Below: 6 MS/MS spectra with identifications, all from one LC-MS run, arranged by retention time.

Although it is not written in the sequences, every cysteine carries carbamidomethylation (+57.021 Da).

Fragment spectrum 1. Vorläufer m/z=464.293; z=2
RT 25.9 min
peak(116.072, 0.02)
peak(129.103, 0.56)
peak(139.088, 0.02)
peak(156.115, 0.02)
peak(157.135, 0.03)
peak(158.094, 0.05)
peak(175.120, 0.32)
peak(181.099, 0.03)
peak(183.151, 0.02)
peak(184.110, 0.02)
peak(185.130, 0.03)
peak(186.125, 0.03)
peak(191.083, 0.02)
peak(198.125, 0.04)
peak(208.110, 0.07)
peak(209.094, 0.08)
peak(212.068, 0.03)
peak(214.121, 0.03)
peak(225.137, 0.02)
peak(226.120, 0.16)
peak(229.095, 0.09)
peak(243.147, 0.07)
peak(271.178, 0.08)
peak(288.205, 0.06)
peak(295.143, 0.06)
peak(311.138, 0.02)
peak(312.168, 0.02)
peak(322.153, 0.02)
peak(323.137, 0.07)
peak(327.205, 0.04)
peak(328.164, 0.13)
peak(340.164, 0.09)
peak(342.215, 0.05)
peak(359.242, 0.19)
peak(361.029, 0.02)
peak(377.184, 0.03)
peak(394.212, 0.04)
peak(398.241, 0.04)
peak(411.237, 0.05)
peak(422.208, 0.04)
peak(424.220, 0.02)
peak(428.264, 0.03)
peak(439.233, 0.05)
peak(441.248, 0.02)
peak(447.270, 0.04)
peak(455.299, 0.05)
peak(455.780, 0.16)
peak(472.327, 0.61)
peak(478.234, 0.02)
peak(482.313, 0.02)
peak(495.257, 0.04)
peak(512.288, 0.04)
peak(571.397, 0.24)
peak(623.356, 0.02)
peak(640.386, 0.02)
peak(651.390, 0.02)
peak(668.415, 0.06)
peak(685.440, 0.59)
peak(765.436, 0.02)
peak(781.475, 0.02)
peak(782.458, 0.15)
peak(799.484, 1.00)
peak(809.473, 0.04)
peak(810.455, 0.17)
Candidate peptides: {"KNNVLAIR": 0.99}
Source protein: Olfactomedin-4 (OLFM4, Q6UX06); Order taken from the database: none
Explained peaks: 175.120 y1 +R | 288.205 y2 +I | 359.242 y3 +A | 472.327 y4 +L | 571.397 y5 +V | 685.440 y6 +N | 799.484 y7 +N | 243.147 b2 +KN | 640.386 b6 | 158.094 y1-NH3 | 271.178 y2-NH3 | 342.215 y3-NH3 | 455.299 y4-NH3 | 668.415 y6-NH3 | 782.458 y7-NH3 | 225.137 b2-H2O | 226.120 b2-NH3 | 340.164 b3-NH3 | 439.233 b4-NH3 | 623.356 b6-NH3 | 455.780 p-NH3++ | 157.135 int(LA-CO) | 185.130 int(LA) | 186.125 int(NV-CO) | 214.121 int(NV) | 229.095 int(NN) | 327.205 int(NVL) | 328.164 int(NNV) | 398.241 int(NVLA) | 441.248 int(NNVL)

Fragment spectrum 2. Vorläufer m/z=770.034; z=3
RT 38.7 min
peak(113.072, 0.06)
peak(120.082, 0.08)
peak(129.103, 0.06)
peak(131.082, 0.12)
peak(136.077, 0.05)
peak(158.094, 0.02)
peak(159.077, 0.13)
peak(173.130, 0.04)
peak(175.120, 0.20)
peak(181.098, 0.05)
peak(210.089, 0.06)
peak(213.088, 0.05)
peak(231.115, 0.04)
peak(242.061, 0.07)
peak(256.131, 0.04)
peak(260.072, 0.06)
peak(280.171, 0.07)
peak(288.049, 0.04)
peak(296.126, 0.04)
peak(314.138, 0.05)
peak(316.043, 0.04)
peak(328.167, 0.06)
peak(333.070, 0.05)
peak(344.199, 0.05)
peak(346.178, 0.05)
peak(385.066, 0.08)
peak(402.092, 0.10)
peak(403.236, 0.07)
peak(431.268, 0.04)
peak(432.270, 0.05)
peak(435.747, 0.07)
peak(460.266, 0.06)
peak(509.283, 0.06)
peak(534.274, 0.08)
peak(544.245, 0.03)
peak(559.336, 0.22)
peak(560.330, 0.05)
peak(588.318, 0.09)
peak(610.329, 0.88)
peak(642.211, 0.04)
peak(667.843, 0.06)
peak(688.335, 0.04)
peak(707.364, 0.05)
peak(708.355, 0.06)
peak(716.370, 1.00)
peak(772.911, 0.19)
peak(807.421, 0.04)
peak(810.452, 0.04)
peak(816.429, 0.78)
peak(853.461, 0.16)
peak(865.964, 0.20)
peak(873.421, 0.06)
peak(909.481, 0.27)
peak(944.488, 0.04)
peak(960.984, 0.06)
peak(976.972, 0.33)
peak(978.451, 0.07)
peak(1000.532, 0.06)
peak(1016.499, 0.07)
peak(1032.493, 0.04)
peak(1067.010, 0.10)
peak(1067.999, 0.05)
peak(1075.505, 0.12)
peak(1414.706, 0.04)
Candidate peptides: {"(ac)-CQCSVSLPDTTFPVDRVER": 0.99}
Source protein: Olfactomedin-4 (OLFM4, Q6UX06); Order taken from the database: C1-C3, P13-D15, V17-E18
Explained peaks: 175.120 y1 +R | 403.236 y3 +VE | 559.336 y4 +R | 280.171 y4++ | 435.747 y7++ +PVD | 509.283 y8++ +F | 610.329 y10++ +TT | 667.843 y11++ +D | 716.370 y12++ +P | 772.911 y13++ +L | 816.429 y14++ +S | 865.964 y15++ +V | 909.481 y16++ +S | 158.094 y1-NH3 | 853.461 y7-NH3 | 1000.532 y8-NH3 | 1414.706 y12-NH3 | 707.364 y12-H2O++ | 807.421 y14-H2O++ | 213.088 int(PD) | 296.126 int(PDT-H2O) | 314.138 int(PDT) | 328.167 int(TFP-H2O) | 344.199 int(FPV) | 346.178 int(TFP) | 120.082 imm. F

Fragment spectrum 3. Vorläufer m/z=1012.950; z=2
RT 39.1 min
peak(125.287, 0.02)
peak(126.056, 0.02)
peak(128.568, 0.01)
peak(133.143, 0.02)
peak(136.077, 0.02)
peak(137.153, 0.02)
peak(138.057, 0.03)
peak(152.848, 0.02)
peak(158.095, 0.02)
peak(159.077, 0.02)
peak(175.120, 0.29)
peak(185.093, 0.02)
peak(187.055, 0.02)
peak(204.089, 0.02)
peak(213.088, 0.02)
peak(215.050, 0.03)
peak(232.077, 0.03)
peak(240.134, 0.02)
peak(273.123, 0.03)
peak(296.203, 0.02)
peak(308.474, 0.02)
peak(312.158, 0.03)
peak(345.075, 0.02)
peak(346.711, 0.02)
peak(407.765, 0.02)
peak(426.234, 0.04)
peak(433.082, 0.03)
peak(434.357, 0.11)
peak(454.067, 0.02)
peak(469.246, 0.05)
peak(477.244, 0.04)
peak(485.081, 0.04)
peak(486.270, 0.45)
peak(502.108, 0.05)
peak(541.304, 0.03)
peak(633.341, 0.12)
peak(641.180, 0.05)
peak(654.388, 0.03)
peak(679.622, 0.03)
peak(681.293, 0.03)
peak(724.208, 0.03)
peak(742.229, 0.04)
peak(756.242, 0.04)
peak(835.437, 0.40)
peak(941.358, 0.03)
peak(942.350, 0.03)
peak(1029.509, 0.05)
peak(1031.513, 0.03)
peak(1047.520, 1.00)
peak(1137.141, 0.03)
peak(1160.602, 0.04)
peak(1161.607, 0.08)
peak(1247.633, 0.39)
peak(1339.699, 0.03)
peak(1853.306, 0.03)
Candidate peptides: {"(ac)-TCQCSVSLPDTTFPVDR": 0.90}
Source protein: Olfactomedin-4 (OLFM4, Q6UX06); Order taken from the database: T1-V6, P9-D10, P14-D16
Explained peaks: 175.120 y1 +R | 486.270 y4 +PVD | 633.341 y5 +F | 835.437 y7 +TT | 1047.520 y9 +PD | 1160.602 y10 +L | 1247.633 y11 +S | 158.095 y1-NH3 | 273.123 y2-NH3 | 469.246 y4-NH3 | 1029.509 y9-H2O | 185.093 int(PD-CO) | 213.088 int(PD) | 312.158 int(PVD)

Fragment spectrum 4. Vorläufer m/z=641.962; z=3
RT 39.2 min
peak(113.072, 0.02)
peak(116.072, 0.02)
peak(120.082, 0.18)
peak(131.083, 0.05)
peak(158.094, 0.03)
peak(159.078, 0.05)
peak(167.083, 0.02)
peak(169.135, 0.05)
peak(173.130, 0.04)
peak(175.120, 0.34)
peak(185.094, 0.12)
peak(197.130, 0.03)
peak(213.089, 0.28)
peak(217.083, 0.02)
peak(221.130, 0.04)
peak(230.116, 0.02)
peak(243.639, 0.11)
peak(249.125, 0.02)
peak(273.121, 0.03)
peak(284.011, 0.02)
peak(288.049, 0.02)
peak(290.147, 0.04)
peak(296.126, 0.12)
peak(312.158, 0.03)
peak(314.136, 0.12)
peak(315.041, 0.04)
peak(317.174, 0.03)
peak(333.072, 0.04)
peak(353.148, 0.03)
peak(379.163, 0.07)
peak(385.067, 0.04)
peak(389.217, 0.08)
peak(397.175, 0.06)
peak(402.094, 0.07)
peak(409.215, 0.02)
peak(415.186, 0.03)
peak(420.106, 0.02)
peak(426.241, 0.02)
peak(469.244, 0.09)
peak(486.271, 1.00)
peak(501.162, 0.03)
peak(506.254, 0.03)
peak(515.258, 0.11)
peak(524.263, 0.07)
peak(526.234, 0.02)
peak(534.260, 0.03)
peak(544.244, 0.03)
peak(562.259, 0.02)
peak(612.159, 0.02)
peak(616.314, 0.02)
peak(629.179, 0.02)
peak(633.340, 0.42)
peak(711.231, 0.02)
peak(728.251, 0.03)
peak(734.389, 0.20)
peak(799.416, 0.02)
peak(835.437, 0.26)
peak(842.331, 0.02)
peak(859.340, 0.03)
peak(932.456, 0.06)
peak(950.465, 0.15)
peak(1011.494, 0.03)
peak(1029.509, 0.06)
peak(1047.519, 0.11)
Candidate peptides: {"(ac)-CQCSVSLPDTTFPVDR": 0.99}
Source protein: Olfactomedin-4 (OLFM4, Q6UX06); Order taken from the database: C1-L7
Explained peaks: 175.120 y1 +R | 290.147 y2 +D | 389.217 y3 +V | 486.271 y4 +P | 243.639 y4++ | 633.340 y5 +F | 317.174 y5++ | 734.389 y6 +T | 835.437 y7 +T | 950.465 y8 +D | 1047.519 y9 +P | 524.263 y9++ | 158.094 y1-NH3 | 273.121 y2-NH3 | 469.244 y4-NH3 | 616.314 y5-NH3 | 409.215 y7-H2O++ | 932.456 y8-H2O | 1029.509 y9-H2O | 515.258 y9-H2O++ | 169.135 int(PV-CO) | 185.094 int(PD-CO) | 197.130 int(PV) | 213.089 int(PD) | 217.083 int(DT) | 221.130 int(TF-CO) | 249.125 int(TF) | 296.126 int(PDT-H2O) | 312.158 int(PVD) | 314.136 int(PDT) | 415.186 int(PDTT) | 562.259 int(PDTTF) | 120.082 imm. F

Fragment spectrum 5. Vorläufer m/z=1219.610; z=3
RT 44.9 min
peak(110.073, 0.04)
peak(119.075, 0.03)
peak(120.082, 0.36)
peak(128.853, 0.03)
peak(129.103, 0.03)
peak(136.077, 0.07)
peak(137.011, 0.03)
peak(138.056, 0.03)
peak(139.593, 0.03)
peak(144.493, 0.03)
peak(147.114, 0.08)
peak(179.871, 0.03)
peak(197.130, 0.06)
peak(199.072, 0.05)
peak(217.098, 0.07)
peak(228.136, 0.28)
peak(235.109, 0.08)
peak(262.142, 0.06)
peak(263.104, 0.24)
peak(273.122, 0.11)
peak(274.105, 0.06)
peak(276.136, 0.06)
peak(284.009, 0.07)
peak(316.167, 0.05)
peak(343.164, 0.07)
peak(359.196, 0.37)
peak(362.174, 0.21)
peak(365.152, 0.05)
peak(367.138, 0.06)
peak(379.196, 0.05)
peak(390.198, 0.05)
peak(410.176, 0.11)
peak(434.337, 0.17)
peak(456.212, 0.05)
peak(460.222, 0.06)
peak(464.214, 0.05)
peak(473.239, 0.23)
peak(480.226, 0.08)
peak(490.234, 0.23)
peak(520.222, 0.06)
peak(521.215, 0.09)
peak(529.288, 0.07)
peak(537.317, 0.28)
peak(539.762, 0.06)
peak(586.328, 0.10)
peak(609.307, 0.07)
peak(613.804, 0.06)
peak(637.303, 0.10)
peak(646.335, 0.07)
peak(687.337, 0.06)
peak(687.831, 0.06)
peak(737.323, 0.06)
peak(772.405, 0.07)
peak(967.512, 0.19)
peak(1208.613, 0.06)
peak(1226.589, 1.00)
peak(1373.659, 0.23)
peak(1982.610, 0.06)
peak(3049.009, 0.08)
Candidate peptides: {"(ac)-QYRNPFEKGDLYIKFDVQFPENNWINPDK": 0.90}
Source protein: DnaJ homolog subfamily A member 2 (DNAJA2, O60884); Order taken from the database: Q1-Q18, P20-N23
Explained peaks: 147.114 y1 +K | 262.142 y2 +D | 359.196 y3 +P | 473.239 y4 +N | 586.328 y5 +I | 772.405 y6 +W | 1226.589 y10 | 613.804 y10++ | 1373.659 y11 +F | 687.337 y11++ | 129.103 y1-H2O | 456.212 y4-NH3 | 480.226 b7-H2O++ | 228.136 int(VQ) | 235.109 int(FD-CO) | 263.104 int(FD) | 276.136 int(QF) | 343.164 int(DVQ) | 362.174 int(FDV) | 490.234 int(FDVQ) | 120.082 imm. F | 136.077 imm. Y

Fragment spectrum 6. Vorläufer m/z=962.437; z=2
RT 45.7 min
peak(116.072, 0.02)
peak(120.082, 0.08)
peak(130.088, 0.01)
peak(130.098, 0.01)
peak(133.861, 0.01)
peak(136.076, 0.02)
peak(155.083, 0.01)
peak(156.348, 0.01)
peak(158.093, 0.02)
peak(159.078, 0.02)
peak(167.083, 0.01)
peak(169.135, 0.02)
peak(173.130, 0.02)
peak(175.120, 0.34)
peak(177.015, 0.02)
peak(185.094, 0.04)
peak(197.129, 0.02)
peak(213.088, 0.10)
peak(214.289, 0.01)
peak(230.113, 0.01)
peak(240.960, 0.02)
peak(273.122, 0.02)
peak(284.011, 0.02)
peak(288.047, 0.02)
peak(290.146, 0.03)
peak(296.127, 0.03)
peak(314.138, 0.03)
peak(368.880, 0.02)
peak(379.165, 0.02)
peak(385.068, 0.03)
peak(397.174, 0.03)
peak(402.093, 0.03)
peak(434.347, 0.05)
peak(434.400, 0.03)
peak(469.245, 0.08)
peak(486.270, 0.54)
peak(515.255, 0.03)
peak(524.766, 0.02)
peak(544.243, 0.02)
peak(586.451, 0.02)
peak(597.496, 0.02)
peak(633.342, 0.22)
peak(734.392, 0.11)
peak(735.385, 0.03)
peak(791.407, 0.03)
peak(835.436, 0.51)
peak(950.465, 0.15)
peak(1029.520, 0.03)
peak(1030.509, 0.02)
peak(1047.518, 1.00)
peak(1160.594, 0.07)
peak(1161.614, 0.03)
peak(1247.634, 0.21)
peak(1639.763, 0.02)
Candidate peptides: {"(ac)-CQCSVSLPDTTFPVDR": 0.99}
Source protein: Olfactomedin-4 (OLFM4, Q6UX06); Order taken from the database: C1-V5, P13-V14
Explained peaks: 175.120 y1 +R | 290.146 y2 +D | 486.270 y4 +PV | 633.342 y5 +F | 734.392 y6 +T | 835.436 y7 +T | 950.465 y8 +D | 1047.518 y9 +P | 1160.594 y10 +L | 1247.634 y11 +S | 158.093 y1-NH3 | 273.122 y2-NH3 | 469.245 y4-NH3 | 515.255 y9-H2O++ | 169.135 int(PV-CO) | 185.094 int(PD-CO) | 197.129 int(PV) | 213.088 int(PD) | 296.127 int(PDT-H2O) | 314.138 int(PDT) | 120.082 imm. F

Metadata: The biological source of the sample is Homo sapiens. Fragmentation used: HCD.